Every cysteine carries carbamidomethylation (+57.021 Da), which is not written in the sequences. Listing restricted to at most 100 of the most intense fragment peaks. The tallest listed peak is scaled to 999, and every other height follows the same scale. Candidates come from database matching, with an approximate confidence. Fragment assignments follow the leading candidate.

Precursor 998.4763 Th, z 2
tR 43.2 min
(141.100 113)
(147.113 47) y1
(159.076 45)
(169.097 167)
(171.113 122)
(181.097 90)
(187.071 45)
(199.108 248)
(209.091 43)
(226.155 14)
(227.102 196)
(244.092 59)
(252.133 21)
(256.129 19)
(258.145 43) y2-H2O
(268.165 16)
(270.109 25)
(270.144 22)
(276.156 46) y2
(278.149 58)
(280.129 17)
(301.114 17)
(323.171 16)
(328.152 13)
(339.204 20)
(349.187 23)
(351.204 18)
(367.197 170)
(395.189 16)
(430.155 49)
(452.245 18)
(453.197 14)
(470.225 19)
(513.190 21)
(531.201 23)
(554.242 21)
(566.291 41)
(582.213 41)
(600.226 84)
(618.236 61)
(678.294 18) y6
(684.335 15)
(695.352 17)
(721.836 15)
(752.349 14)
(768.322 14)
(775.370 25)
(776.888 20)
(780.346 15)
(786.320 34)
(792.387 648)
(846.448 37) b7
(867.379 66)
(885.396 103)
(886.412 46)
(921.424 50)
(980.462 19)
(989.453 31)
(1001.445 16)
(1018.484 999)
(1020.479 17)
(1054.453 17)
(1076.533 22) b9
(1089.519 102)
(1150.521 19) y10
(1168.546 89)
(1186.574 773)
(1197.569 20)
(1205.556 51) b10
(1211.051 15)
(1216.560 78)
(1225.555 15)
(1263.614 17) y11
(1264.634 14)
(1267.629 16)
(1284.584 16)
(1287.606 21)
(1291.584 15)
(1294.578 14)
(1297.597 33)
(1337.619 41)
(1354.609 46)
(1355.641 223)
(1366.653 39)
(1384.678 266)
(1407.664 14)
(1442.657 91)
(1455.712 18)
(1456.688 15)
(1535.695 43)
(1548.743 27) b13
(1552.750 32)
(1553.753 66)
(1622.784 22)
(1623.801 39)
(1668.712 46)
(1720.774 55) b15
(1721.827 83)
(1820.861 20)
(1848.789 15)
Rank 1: RFENSVITEEITEGDEK
Confidence: 90%
Modifications: none | Calculated monoisotopic mass: 1994.9433 Da
Likely interfering peptide: DAGGETSPAVPKDEPKNESTASAPTPAPTPAPEPENTGFK, 4+, precursor 998.23. Ions: 187.071: b2 | 244.092: b3 | 301.114: b4 | 351.204: y3 | 430.155: b5 | 531.201: b6 | 566.291: y5 | 618.236: b7 | 792.387: y7 | 885.396: b10 | 1018.484: y9 | 1089.519: y10 | 1186.574: y11 | 1354.609: b14 | 1384.678: y13 | 1455.712: y14

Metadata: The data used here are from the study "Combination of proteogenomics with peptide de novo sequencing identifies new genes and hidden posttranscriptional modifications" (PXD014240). Sample source (organism): Sordaria macrospora. Cleaved with trypsin.